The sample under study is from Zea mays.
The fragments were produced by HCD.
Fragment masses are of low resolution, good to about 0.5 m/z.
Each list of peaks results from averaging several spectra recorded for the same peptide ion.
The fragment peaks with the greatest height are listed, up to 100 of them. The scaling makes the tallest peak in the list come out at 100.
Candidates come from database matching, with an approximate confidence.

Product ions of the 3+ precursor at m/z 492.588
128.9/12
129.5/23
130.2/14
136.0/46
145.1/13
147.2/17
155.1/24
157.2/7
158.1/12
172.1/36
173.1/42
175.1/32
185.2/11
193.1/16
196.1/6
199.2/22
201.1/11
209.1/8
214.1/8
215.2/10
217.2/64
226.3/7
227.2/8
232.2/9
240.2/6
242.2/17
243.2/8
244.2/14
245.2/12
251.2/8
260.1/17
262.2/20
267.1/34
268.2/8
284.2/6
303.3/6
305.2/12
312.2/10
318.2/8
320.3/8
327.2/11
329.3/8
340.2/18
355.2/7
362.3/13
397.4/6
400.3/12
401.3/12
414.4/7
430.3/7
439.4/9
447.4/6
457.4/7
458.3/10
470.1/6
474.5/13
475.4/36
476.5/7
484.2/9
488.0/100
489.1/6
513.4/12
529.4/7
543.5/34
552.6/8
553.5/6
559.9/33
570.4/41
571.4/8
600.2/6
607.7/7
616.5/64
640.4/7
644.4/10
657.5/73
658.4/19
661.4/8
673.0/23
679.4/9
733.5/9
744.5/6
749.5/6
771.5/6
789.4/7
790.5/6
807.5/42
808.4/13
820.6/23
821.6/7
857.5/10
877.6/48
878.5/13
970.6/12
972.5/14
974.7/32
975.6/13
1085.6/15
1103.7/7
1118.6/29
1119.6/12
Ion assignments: 136.0 (Imm-Y), 145.1 (a2), 147.2 (y1), 155.1 (b2-H2O), 173.1 (b2), 226.3 (y2-H2O), 227.2 (y2-NH3), 232.2 (a3), 242.2 (b3-H2O), 244.2 (y2), 260.1 (b3), 355.2 (b4-H2O), 400.3 (y3), 430.3 (y8-H2O 2+), 439.4 (y8 2+), 488.0 (y9 2+), 513.4 (y4), 570.4 (y5), 571.4 (y5 isotope), 640.4 (y6-NH3), 657.5 (y6), 658.4 (y6 isotope), 820.6 (y7), 821.6 (y7 isotope), 877.6 (y8), 878.5 (y8 isotope), 974.7 (y9), 975.6 (y9 isotope), 1103.7 (y10)
ID: DGSLEPGYSGIRPK
Estimated confidence: 0.99
PTMs: none
Matched intensity: 39%
Bonds covered: 12 of 13